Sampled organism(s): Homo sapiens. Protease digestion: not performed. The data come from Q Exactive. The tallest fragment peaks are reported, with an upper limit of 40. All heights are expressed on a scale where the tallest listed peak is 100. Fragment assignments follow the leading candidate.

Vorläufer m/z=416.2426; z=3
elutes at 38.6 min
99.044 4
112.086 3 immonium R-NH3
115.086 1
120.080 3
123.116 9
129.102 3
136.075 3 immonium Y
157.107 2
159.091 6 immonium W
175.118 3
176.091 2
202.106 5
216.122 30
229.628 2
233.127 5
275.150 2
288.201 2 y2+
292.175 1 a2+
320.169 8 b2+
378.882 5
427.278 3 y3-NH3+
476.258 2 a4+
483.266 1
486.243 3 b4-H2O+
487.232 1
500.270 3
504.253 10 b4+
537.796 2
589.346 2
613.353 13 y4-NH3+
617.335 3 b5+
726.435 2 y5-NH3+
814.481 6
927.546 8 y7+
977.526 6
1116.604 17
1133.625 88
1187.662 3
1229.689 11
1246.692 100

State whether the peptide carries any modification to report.
The answer is no.

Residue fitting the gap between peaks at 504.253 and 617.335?
Difference 113.082, in line with leucine or isoleucine (L/I) (residue mass 113.084).

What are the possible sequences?
  RYPSLWRRL	high